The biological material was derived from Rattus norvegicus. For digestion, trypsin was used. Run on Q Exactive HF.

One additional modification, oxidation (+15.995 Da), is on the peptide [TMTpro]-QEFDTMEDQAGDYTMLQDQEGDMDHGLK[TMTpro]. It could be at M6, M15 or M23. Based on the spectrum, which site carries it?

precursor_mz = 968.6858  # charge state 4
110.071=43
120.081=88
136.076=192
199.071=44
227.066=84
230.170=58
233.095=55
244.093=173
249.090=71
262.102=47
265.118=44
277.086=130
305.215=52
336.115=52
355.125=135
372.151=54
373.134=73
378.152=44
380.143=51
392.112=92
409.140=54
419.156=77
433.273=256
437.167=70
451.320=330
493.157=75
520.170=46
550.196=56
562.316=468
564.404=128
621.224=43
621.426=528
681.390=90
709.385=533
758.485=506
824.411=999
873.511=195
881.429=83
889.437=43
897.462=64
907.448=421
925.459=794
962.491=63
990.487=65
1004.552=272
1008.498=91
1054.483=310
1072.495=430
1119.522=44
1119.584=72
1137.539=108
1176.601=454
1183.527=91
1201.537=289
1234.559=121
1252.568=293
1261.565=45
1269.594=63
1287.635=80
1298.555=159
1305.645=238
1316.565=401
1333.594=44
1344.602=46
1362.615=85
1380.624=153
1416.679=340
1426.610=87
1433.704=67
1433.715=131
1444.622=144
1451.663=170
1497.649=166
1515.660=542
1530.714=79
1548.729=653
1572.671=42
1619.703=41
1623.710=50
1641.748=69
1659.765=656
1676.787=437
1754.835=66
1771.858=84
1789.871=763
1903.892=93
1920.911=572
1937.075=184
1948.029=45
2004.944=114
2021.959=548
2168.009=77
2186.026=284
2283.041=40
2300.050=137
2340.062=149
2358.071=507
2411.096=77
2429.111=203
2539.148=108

b6 at 1072.495, y14 at 1920.911 and y15 at 2021.959 can be matched with the modification on M6, but not with it on M15. Fits M6, not M23: y11 at 1548.729, y13 at 1789.871 and y14 at 1920.911. The site turns out to be M6: [TMTpro]-QEFDTM[Oxidation]EDQAGDYTMLQDQEGDMDHGLK[TMTpro].

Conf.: high
Fragment annotation:
- y1, 451.32
- y2, 564.40
- y3, 621.43
- y4, 758.49
- y5, 873.51
- y6, 1004.55
- y7, 1119.58
- y8, 1176.60
- y9, 1305.65
- y10, 1433.70
- y11, 1548.73
- y12, 1676.79
- y13, 1789.87
- y14, 1920.91
- y15, 2021.96
- y17, 2300.05
- b1, 433.27
- b2, 562.32
- b3, 709.39
- b4, 824.41
- b5, 925.46
- b6, 1072.50
- b7, 1201.54
- b8, 1316.57
- b9, 1444.62
- b10, 1515.66
- b11, 1572.67
- y9-H2O, 1287.64
- y10-NH3, 1416.68
- y11-H2O, 1530.71
- y12-NH3, 1659.77
- y13-H2O, 1771.86
- y14-NH3, 1903.89
- y15-NH3, 2004.94
- y16-NH3, 2168.01
- y17-NH3, 2283.04
- y18-NH3, 2340.06
- y19-NH3, 2411.10
- y20-NH3, 2539.15
- b5-H2O, 907.45
- b6-CH4SO, 1008.50
- b6-H2O, 1054.48
- b7-CH4SO, 1137.54
- b7-H2O, 1183.53
- b8-CH4SO, 1252.57
- b8-H2O, 1298.56
- b9-CH4SO, 1380.62
- b9-H2O, 1426.61
- b10-CH4SO, 1451.66
- b10-H2O, 1497.65
- b12-CH4SO, 1623.71
- a3, 681.39
- a5, 897.46
- internal-TM, 233.10
- internal-DQ, 244.09
- internal-TM[Oxidation], 249.09
- internal-YT, 265.12
- internal-M[Oxidation]E, 277.09
- internal-EDQ-H2O, 355.13
- internal-QDQ, 372.15
- internal-EDQ, 373.13
- internal-DYT, 380.14
- internal-M[Oxidation]ED, 392.11
- internal-GDYT, 437.17
- internal-DTM[Oxidation]E, 493.16
- internal-M[Oxidation]EDQ, 520.17
- imm H, 110.07
- imm F, 120.08
- imm Y, 136.08
- tag ion, 305.22